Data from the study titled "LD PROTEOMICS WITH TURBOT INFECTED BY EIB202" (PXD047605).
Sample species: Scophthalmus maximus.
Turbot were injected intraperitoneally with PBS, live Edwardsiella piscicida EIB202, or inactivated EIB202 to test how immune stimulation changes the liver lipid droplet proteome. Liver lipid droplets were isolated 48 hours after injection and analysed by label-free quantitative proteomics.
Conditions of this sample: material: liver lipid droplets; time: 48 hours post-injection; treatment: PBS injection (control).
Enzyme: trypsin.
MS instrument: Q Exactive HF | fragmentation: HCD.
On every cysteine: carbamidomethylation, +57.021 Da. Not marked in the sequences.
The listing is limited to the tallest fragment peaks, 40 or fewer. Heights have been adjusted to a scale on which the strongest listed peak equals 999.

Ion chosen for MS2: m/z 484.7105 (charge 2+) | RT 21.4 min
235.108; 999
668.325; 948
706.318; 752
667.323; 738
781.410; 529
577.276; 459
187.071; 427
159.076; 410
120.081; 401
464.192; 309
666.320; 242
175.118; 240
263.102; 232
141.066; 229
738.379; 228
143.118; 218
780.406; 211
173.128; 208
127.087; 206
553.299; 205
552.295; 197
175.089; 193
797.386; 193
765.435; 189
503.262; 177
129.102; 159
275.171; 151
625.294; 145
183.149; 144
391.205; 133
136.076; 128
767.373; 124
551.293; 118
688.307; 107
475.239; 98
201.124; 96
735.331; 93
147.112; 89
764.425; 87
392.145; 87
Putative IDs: {"DFEICER": "95%"}
Modified residues: only the fixed ones
Chemical formula: C40H61N11O15S
Error: -0.5 ppm
Cleavages seen: 4 of 6
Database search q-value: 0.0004
Fragment ions: imm. F = 120.081; y1 = 175.118; a2 = 235.108; b2 = 263.102; b3 = 392.145; y3 = 464.192; y4 = 577.276; y5-H2O = 688.307; y5 = 706.318